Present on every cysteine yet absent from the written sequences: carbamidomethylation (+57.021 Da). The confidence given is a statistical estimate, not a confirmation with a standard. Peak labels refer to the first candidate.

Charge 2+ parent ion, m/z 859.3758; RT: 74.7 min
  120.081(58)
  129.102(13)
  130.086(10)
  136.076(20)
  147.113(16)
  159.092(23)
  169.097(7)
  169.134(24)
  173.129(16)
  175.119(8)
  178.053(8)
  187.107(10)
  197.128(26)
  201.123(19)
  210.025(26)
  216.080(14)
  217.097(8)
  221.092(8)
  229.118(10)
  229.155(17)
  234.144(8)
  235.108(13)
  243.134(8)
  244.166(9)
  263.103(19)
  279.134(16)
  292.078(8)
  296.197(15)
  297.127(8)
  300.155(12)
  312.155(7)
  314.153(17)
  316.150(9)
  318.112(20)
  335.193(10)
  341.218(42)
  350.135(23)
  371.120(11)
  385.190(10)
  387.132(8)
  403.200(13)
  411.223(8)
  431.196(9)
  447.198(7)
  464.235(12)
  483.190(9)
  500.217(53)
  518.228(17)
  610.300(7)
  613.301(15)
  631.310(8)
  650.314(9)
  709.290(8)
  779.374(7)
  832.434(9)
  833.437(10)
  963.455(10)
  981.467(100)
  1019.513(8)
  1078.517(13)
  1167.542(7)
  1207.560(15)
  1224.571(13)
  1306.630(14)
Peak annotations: {"y1+ +K": 147.113, "y2+ +S": 234.144, "y3+ +T": 335.193, "y4+ +E": 464.235, "y5+ +W": 650.314, "y8+ +PSF": 981.467, "y9+ +W": 1167.542, "y10+ +G": 1224.571, "b2+ +FD": 263.103, "b3+ +S": 350.135, "y1-H2O+": 129.102, "y1-NH3+": 130.086, "y6-H2O+": 779.374, "y8-H2O+": 963.455, "a2+": 235.108, "imm F": 120.081, "imm W": 159.092}
Possible identities:
* FDSGSGWPSFWETSK: 0.99
Elemental formula: C80H104N18O25
Intensity explained: 35%
Backbone bonds with an ion: 10 of 14
Protein: Peptide-methionine (R)-S-oxide reductase (PLOB_00048443, A0ABN8PYZ0)
Residues: 97-111
Protein's organism: Porites lobata
Observed mass: 1716.737 Da

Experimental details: Source species: Porites lobata. Sample details: material: coral fragment; extract: host S9 post-mitochondrial protein fraction, tryptic digest. Peptides were generated by digestion with trypsin. Instrument: Q Exactive (fragmentation by HCD).